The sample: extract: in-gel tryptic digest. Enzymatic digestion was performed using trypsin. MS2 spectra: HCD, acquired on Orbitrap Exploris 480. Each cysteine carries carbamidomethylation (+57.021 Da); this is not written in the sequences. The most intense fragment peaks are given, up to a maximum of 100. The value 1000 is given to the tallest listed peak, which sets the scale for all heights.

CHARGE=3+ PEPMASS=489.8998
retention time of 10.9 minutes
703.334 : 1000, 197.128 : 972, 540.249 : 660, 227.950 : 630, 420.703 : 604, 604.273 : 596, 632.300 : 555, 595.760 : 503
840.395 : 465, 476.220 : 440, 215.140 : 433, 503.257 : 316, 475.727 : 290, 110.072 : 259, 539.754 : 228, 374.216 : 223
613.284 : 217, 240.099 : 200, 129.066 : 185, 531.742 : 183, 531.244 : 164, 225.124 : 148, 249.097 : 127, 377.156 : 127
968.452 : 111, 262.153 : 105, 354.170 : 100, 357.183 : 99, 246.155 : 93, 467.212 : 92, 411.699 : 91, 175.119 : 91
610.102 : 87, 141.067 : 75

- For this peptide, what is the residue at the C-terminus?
  Arginine [R].

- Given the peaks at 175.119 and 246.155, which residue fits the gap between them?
  The gap amounts to 71.036; the matching residue is alanine (A) at residue mass 71.037.

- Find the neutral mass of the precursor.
  1466.678 Da, the result of (m/z minus 1.00728) times 3.

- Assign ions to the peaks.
  175.119,y1 +R
246.155,y2 +A
374.216,y3 +Q
503.257,y4 +E
632.300,y5 +E
703.334,y6 +A
840.395,y7 +H
420.703,y7^2
968.452,y8 +Q
613.284,y10^2 +EQ
357.183,y3-17
411.699,y7-18^2
475.727,y8-18^2
476.220,y8-17^2
539.754,y9-18^2
540.249,y9-17^2
604.273,y10-18^2
225.124,b2-18
354.170,b3-18
215.140,a2
110.072,imm H

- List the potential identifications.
    ELEQQHAEEQAR [99%]